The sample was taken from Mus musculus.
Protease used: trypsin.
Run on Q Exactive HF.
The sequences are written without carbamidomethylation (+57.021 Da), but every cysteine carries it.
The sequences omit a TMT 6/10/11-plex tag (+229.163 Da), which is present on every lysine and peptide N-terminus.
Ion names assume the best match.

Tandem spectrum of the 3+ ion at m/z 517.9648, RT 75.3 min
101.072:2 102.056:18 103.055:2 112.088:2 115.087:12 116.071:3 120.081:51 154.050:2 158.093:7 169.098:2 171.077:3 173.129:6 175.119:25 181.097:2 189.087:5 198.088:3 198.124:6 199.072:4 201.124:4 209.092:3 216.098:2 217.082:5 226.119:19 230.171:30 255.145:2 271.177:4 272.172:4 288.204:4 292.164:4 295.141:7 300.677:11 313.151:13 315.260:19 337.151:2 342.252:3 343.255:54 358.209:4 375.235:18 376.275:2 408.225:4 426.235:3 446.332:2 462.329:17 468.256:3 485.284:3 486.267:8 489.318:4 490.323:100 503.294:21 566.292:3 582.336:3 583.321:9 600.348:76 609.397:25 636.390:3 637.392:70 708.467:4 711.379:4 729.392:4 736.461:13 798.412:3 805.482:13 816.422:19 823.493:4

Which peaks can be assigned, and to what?
175.119 y1 +R, 288.204 y2 +I, 375.235 y3 +S, 503.294 y4 +Q, 600.348 y5 +P, 300.677 y5^2+, 729.392 y6 +E, 816.422 y7 +S, 343.255 b1 +L, 490.323 b2 +F, 637.392 b3 +F, 736.461 b4 +V, 823.493 b5 +S, 158.093 y1-NH3, 271.177 y2-NH3, 358.209 y3-NH3, 485.284 y4-H2O, 486.267 y4-NH3, 582.336 y5-H2O, 583.321 y5-NH3, 292.164 y5-NH3^2+, 711.379 y6-H2O, 798.412 y7-H2O, 805.482 b5-H2O, 315.260 a1, 462.329 a2, 609.397 a3, 708.467 a4, 173.129 int SI-CO, 189.087 int SE-CO, 198.088 int QS-H2O, 198.124 int PQ-CO, 199.072 int SE-H2O, 201.124 int SI, 216.098 int QS, 217.082 int SE, 226.119 int PQ, 295.141 int PQS-H2O, 313.151 int PQS, 426.235 int PQSI, 101.072 Q immonium, 102.056 E immonium, 112.088 R-NH3 immonium, 120.081 F immonium, 230.171 tag ion

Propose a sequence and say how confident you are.
1. LFFVSEPQSIR: 99%

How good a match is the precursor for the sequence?
We calculate m/z 517.9626, so the error is +4.2 ppm.

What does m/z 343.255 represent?
That's b1 at m/z 343.255, in other words the first residue (L), charge 1+.